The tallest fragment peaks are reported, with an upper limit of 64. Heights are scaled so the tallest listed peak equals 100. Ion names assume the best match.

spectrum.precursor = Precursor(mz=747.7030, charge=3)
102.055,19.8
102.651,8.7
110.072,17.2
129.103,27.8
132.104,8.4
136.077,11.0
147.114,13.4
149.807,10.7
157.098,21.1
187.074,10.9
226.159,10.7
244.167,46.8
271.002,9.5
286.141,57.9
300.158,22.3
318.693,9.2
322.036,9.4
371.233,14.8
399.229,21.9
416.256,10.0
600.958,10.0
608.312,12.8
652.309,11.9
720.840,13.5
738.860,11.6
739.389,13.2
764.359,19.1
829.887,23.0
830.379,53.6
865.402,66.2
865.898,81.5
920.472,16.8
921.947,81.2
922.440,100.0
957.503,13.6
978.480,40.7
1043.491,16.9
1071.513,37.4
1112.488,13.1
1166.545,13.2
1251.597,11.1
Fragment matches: y1 +K 147.114 | y2 +P 244.167 | y6 608.312 | y10 1166.545 | y11^2 +H 652.309 | y12^2 +H 720.840 | y13^2 +S 764.359 | y14^2 +M 829.887 | y15^2 +A 865.402 | y16^2 +I 921.947 | y17^2 +I 978.480 | y19^2 +GE 1071.513 | b2 +VG 157.098 | b3 +E 286.141 | b4 +I 399.229 | y2-H2O 226.159 | b9-H2O 920.472 | a2 129.103 | a4 371.233 | int GE 187.074 | int GEI 300.158 | E immonium 102.055 | H immonium 110.072 | Y immonium 136.077 | y15^2 M+1 865.898 | y16^2 M+1 922.440
Candidate: VGEIIAMSHHEKWDGSGYPK
Estimated confidence: high
Chemical formula: C100H149N27O30S | Calculated mass: 2240.0684 Da | Matched intensity: 80% | Bonds covered: 13 of 19 | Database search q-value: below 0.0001 | Order not fixed by the main ion series: E11-D14, G15-Y18

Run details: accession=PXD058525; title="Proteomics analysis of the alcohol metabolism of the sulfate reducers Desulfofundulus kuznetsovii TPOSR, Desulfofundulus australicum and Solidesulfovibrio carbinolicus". Peptides were produced with trypsin as the protease. Spectra from Orbitrap Exploris 480, fragmentation method HCD.